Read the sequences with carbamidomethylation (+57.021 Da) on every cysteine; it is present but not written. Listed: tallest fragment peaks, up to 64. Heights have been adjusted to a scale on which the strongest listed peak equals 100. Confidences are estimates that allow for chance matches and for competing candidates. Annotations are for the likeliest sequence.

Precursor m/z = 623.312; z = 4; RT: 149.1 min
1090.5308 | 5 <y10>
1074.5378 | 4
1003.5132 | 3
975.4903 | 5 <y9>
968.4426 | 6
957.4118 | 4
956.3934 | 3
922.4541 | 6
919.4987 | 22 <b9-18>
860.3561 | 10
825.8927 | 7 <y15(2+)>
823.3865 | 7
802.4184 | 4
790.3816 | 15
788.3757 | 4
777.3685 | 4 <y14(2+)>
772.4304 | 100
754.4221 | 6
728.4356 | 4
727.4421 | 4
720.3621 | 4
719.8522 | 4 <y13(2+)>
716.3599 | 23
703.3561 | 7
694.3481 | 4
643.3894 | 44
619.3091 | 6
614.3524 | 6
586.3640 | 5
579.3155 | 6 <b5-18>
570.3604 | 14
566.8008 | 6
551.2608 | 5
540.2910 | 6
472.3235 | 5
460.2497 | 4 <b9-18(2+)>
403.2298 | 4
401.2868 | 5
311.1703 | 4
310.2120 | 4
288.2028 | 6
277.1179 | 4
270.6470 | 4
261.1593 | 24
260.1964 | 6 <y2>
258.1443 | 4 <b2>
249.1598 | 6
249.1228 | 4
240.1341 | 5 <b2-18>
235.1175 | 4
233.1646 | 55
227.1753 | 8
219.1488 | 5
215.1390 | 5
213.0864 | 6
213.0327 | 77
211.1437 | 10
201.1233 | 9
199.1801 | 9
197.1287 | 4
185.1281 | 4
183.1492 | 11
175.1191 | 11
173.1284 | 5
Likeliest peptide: EKEPIVGSPDYGKDEDSAEALLK (probable)
Formula: C108H172N26O41; Share of listed intensity explained: 10%; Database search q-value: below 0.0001; Residues the ladder does not order: E1-K2, E3-S8, Y11-K13, E15-L21, L22-K23

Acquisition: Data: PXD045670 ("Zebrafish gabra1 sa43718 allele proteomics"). The sample is from Danio rerio. Experimental condition: material: whole brain homogenate. Proteins were digested with trypsin. Tandem mass spectra were obtained on Q Exactive.